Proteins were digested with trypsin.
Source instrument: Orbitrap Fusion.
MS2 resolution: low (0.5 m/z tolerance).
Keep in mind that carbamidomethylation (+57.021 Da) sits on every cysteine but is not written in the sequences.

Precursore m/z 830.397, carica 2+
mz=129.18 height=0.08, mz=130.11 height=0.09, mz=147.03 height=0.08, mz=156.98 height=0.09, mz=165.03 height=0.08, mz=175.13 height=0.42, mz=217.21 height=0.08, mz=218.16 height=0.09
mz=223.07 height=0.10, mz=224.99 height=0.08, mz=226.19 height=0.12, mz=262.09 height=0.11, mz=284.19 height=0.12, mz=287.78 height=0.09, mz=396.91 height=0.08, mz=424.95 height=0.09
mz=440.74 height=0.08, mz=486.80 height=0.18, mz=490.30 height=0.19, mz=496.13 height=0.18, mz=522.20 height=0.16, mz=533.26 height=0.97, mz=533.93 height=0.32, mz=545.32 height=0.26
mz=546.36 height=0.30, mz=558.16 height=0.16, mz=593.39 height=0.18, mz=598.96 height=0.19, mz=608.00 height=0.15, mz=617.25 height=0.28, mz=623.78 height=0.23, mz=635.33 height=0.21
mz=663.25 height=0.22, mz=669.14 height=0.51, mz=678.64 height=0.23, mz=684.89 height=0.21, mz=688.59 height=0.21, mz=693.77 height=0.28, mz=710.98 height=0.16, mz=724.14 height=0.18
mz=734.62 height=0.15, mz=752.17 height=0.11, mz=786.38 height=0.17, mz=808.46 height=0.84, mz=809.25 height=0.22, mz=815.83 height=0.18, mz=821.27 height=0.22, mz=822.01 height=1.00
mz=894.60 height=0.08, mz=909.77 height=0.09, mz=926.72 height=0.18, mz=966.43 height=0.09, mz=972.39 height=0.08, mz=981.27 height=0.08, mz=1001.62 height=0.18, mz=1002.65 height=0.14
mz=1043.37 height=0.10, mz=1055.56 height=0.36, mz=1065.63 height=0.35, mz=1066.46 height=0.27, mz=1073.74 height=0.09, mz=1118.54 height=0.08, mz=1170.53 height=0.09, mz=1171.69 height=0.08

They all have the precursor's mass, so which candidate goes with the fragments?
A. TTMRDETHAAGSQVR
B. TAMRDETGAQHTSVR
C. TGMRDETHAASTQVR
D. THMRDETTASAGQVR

Candidate A, TTMRDETHAAGSQVR.

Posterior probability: 0.99
Ion assignments: y5+ 546.36; y6+ 617.25; y10+ 1055.56; y11+ 1170.53; b4+ 490.30; b8+ 972.39; b8++ 486.80; b9+ 1043.37; y8-NH3+ 808.46; y1+ or a2+ 175.13; y11+ isotope 1171.69